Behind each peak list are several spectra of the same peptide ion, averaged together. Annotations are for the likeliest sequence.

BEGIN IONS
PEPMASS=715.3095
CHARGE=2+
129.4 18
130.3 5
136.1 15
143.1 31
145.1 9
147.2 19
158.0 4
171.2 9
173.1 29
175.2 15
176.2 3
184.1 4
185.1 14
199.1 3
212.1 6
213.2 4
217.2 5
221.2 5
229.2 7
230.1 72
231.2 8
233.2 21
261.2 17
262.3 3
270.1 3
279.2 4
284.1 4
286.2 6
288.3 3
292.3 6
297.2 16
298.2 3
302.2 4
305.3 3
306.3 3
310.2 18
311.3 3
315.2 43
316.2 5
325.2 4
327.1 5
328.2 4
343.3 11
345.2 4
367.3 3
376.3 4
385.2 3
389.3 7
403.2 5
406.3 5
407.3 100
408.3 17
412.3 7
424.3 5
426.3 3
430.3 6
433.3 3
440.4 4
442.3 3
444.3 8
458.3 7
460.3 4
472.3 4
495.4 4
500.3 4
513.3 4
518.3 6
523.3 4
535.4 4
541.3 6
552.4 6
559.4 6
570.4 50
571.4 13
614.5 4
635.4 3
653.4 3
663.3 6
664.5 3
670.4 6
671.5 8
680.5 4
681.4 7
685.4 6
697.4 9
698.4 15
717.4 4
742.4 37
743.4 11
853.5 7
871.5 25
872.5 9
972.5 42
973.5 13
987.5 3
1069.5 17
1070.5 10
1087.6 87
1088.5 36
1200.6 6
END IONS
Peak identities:
m/z 147.2: y1 +K
m/z 310.2: y2 +Y
m/z 407.3: y3 +P
m/z 570.4: y4 +Y
m/z 685.4: y5 +D
m/z 742.4: y6 +G
m/z 871.5: y7 +E
m/z 972.5: y8 +T
m/z 1087.6: y9 +D
m/z 1200.6: y10 +I
m/z 173.1: b2 +N(deam)G
m/z 230.1: b3 +G
m/z 343.3: b4 +I
m/z 458.3: b5 +D
m/z 559.4: b6 +T
m/z 292.3: y2-H2O
m/z 389.3: y3-H2O
m/z 552.4: y4-H2O
m/z 853.5: y7-H2O
m/z 1069.5: y9-H2O
m/z 212.1: b3-H2O
m/z 325.2: b4-H2O
m/z 541.3: b6-H2O
m/z 670.4: b7-H2O
m/z 145.1: a2
m/z 315.2: a4
m/z 430.3: a5
m/z 717.4: a8
m/z 136.1: imm. Y
m/z 408.3: y3 iso1
m/z 571.4: y4 iso1
m/z 743.4: y6 iso1
m/z 872.5: y7 iso1
m/z 973.5: y8 iso1
m/z 1088.5: y9 iso1
Best hit: N(deam)GGIDTEGDYPYK
Chance of being right: 0.99
Matched intensity: 65%
Cleavages seen: 11 of 12
Order not fixed by the main ion series: N1-G2

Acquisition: Sample organism: Zea mays. Fragmentation used: HCD. Fragment masses are of low resolution, good to about 0.5 m/z.